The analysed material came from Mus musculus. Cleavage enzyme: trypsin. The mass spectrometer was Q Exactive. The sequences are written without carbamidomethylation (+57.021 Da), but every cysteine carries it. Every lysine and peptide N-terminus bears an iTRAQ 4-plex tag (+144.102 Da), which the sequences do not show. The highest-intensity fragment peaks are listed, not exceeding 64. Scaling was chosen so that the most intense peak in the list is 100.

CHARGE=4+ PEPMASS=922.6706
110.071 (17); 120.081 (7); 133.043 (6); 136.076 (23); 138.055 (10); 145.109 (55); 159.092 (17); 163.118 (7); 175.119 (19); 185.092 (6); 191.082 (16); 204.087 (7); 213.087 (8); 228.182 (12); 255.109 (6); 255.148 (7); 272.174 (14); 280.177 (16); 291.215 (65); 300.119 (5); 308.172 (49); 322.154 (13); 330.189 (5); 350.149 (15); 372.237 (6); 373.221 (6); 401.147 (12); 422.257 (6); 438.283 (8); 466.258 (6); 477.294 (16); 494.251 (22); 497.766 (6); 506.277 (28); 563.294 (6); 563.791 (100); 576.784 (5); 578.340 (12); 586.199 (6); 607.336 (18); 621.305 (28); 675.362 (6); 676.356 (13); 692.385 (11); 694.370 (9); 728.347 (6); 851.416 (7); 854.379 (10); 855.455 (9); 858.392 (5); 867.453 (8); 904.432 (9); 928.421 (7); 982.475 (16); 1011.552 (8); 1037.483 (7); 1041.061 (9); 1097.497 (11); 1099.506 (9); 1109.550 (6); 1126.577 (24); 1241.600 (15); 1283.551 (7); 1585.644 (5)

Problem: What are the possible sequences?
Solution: YWLSPDEEDKCCPSYLDN[+0.9840]DRYNTWK, 99%

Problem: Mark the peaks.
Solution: 563.791 [y7^2], 291.215 [y1], 145.109 [tag ion], 308.172 [b1], 506.277 [y6^2], 621.305 [y8^2], 1126.577 [y7], 136.076 [Imm-Y], 494.251 [b2], 607.336 [b3], 159.092 [Imm-W], 477.294 [y2], 280.177 [a1], 1241.600 [y8], 676.356 [b4-18], 578.340 [y3], 692.385 [y4], 694.370 [b4], 855.455 [y5], 213.087 [internal PD], 1011.552 [y6], 133.043 [Imm-C(cam)], 185.092 [internal SP], 1109.550 [y7-17], 586.199 [internal PDEED], 675.362 [y4-17], 497.766 [y6-17^2], 466.258 [a2], 858.392 [internal PDEEDK], 300.119 [internal SPD]

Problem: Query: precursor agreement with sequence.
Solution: Error -3.4 ppm vs. calculated m/z 922.6738.

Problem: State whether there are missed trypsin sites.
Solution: Yes, 2; the enzyme did not cut after K10 and R20.

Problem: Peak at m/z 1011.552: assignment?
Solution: At m/z 1011.552 the ion is y6, which denotes the last 6 residues (RYNTWK), charge 1+.